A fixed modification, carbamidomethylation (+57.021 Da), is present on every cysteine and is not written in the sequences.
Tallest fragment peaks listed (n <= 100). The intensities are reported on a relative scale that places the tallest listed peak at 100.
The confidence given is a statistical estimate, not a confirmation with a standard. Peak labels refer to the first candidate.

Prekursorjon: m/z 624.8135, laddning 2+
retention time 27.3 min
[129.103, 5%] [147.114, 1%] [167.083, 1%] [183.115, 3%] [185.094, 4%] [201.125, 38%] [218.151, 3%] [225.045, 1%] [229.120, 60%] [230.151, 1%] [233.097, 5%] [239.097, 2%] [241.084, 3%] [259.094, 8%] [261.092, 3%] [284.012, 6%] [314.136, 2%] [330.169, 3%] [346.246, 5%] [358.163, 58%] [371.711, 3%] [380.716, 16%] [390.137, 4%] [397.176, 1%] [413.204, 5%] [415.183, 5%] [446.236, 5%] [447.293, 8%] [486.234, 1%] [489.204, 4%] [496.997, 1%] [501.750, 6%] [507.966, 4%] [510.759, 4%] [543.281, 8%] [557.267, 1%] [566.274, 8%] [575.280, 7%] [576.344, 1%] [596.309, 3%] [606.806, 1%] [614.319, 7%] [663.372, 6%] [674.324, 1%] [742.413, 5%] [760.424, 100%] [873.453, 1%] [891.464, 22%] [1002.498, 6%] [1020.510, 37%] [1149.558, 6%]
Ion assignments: y7 760.424, b2 229.120, b3 358.163, a2 201.125, y9 1020.510, y8 891.464, y7^2 380.716, int PSETK 543.281, int EE 259.094, y4 447.293, y10-H2O^2 566.274, int PSETKA 614.319, y10^2 575.280, y6 663.372, y10 1149.558, y9-H2O^2 501.750, y9-H2O 1002.498, y1-H2O 129.103, int PSET 415.183, y8^2 446.236, y7-H2O 742.413, y3 346.246, int EM-CO 233.097, int PS 185.094, b4 489.204, y9^2 510.759, int EEM 390.137, int EM 261.092, int EE-H2O 241.084, a3 330.169, y2 218.151, y7-H2O^2 371.711, int PSE 314.136, y1 147.114, int TK 230.151, y5 576.344, y8-H2O 873.453, int PS-H2O 167.083
Suggested sequence: VEEMPSETKAK
Match confidence: 0.99
Precursor mass error: +4.6 ppm
Matched intensity: 94%
Protein match: PDZ domain-containing protein GIPC2 (GIPC2, Q8TF65)
Protein positions: 235-245
Organism: Homo sapiens
Precursor neutral mass: 1247.612 Da

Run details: The sample under study is from Homo sapiens. The method of fragmentation was HCD.